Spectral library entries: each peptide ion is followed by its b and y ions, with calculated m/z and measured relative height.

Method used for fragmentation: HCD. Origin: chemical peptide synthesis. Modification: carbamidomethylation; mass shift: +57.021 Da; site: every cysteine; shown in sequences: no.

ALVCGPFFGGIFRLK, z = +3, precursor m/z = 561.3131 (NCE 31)
147.113 : 0.02 (y1)
185.128 : 0.49 (b2)
260.197 : 0.02 (y2)
282.187 : 0.01 (y4++)
284.197 : 0.07 (b3)
338.729 : 0.01 (y5++)
367.240 : 0.02 (y6++)
395.750 : 0.03 (y7++)
416.298 : 0.03 (y3)
444.228 : 0.01 (b4)
469.285 : 0.04 (y8++)
501.249 : 0.01 (b5)
542.819 : 0.03 (y9++)
563.366 : 0.11 (y4)
591.345 : 0.26 (y10++)
598.302 : 0.01 (b6)
619.856 : 0.59 (y11++)
676.450 : 0.03 (y5)
699.871 : 1.00 (y12++)
733.472 : 0.09 (y6)
745.370 : 0.02 (b7)
749.405 : 0.59 (y13++)
790.493 : 0.36 (y7)
805.947 : 0.01 (y14++)
937.562 : 0.17 (y8)
1006.482 : 0.01 (b10)
1084.630 : 0.05 (y9)
1181.683 : 0.05 (y10)
1238.704 : 0.09 (y11)
1398.735 : 0.01 (y12)

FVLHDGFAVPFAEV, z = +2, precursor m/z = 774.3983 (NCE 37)
118.086 : 0.09 (y1)
247.129 : 0.05 (y2)
247.144 : 0.05 (b2)
318.166 : 0.08 (y3)
360.228 : 0.01 (b3)
444.224 : 0.03 (b8++)
465.234 : 0.05 (y4)
493.758 : 0.02 (b9++)
497.287 : 0.19 (b4)
542.285 : 0.08 (b10++)
562.287 : 0.36 (y5)
612.314 : 0.22 (b5)
651.330 : 0.03 (y12++)
661.356 : 0.01 (y6)
669.336 : 0.18 (b6)
816.404 : 0.41 (b7)
887.441 : 1.00 (b8)
986.509 : 0.72 (b9)
1230.631 : 0.03 (b11)
1301.652 : 0.01 (y12)
1301.668 : 0.01 (b12)

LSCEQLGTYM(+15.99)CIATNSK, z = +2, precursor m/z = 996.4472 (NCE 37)
201.123 : 0.14 (b2)
234.145 : 0.49 (y2)
348.188 : 0.60 (y3)
361.154 : 0.10 (b3)
449.235 : 0.75 (y4)
490.197 : 0.16 (b4)
520.273 : 1.00 (y5)
633.357 : 0.16 (y6)
793.387 : 0.45 (y7)
940.423 : 0.15 (y8)
1261.555 : 0.15 (y11)

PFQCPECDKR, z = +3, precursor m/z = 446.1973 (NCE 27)
152.111 : 0.15 (y2++)
175.119 : 0.15 (y1)
209.624 : 0.01 (y3++)
245.128 : 0.30 (b2)
289.639 : 0.15 (y4++)
303.214 : 0.65 (y2)
354.161 : 0.02 (y5++)
373.187 : 0.20 (b3)
402.687 : 0.46 (y6++)
418.241 : 0.16 (y3)
482.702 : 0.55 (y7++)
533.218 : 0.46 (b4)
546.732 : 0.44 (y8++)
578.271 : 0.52 (y4)
620.266 : 1.00 (y9++)
630.270 : 0.03 (b5)
707.314 : 0.14 (y5)
759.313 : 0.04 (b6)
804.367 : 0.77 (y6)
919.344 : 0.01 (b7)
964.398 : 0.27 (y7)
1034.371 : 0.05 (b8)
1092.456 : 0.01 (y8)

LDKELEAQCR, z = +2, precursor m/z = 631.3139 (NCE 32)
175.119 : 0.07 (y1)
229.118 : 0.06 (b2)
335.150 : 0.08 (y2)
357.213 : 0.10 (b3)
463.208 : 0.12 (y3)
486.256 : 0.34 (b4)
517.258 : 0.62 (y8++)
534.245 : 0.47 (y4)
574.772 : 0.27 (y9++)
599.340 : 0.09 (b5)
663.288 : 0.66 (y5)
728.383 : 0.04 (b6)
776.372 : 1.00 (y6)
799.420 : 0.01 (b7)
905.415 : 0.85 (y7)
927.478 : 0.01 (b8)
1033.510 : 0.12 (y8)
1087.509 : 0.01 (b9)
1148.536 : 0.05 (y9)